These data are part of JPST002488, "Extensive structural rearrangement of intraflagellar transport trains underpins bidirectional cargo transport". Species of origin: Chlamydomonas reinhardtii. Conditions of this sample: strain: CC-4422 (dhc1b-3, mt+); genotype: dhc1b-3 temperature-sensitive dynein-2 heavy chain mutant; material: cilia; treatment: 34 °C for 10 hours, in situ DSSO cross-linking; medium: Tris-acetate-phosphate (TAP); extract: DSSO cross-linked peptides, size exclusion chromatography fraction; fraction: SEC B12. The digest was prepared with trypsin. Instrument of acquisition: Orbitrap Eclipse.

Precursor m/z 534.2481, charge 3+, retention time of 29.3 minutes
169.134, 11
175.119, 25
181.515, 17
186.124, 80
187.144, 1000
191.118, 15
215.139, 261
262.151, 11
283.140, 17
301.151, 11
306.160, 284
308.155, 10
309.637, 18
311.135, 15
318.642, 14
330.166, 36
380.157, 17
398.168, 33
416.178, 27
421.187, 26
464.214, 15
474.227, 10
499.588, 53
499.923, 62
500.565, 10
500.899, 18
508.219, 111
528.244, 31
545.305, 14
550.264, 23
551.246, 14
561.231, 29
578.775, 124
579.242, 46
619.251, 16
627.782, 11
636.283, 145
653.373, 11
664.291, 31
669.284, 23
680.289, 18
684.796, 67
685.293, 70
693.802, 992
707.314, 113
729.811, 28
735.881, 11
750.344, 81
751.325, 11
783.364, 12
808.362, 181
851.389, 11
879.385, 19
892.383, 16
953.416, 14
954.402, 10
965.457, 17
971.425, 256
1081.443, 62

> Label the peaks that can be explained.
y1 (175.12) | y2 (306.16) | y3 (421.19) | y4 (508.22) | y5 (636.28) | y5 2+ (318.64) | y6 (707.31) | y7 (808.36) | y8 (971.43) | y9 2+ (550.26) | y10 2+ (578.78) | y12 2+ (693.80) | y13 2+ (750.34) | y13 3+ (500.57) | b2 (215.14) | b3 (330.17) | b9 (965.46) | y5-NH3 (619.25) | y5-H2O 2+ (309.64) | y8-H2O (953.42) | y8-NH3 (954.40) | y12-H2O 2+ (684.80) | y12-NH3 2+ (685.29) | b9-H2O 2+ (474.23) | a2 (187.14) | prec-H2O 3+ (528.24) | internal-GK (186.12) | internal-DGK (301.15) | internal-DDGK (416.18) | internal-DGKY (464.21)

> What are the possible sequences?
TLDDGKYTAQSDMR - confident, 99%